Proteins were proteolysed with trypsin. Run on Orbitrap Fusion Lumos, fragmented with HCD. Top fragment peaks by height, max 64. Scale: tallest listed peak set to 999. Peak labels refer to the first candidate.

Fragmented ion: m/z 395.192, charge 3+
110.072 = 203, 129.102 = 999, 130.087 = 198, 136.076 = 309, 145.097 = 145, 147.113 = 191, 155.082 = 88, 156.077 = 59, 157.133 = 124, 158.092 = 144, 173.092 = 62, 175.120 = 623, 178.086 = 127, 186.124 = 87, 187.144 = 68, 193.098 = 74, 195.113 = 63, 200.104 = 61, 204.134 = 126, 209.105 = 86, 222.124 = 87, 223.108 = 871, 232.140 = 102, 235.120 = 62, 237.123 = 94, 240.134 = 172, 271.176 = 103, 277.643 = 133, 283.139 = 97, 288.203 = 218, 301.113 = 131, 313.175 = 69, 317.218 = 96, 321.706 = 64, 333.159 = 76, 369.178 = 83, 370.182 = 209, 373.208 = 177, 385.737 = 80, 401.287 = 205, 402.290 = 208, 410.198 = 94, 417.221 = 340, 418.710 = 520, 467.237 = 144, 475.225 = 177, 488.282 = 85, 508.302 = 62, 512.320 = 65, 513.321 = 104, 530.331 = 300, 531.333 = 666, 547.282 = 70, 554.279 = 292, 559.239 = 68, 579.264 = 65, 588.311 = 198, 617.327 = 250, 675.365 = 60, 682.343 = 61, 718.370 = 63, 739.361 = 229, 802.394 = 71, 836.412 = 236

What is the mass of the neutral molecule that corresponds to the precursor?
Applying (m/z − 1.00728) × 3 yields 1182.554 Da.

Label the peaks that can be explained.
y1: 175.12
y2: 232.14
y4: 417.22
y5: 554.28
y5 2+: 277.64
y6: 682.34
y7: 739.36
y7 2+: 370.18
y8: 836.41
y8 2+: 418.71
y9 2+: 467.24
y1-NH3: 158.09
y6-NH3 2+: 333.16
y8-NH3 2+: 410.20
a2: 223.11
internal PG: 155.08
internal PP: 195.11
internal PGQ: 283.14
H immonium: 110.07
Y immonium: 136.08

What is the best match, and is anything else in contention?
SYPPGQHGQGR
Confidence: 99%

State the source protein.
Small ribosomal subunit protein uS4 (rpsD, Q2RFS5), residues 37 to 47; the same sequence is also encoded elsewhere (other genes: 1).

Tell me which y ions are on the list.
y1, y2, y4, y5, y6, y7, y8 and y9.

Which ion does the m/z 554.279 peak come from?
m/z 554.279 is assigned as y5, that is, the last 5 residues (HGQGR), charge 1+.

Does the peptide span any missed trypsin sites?
None.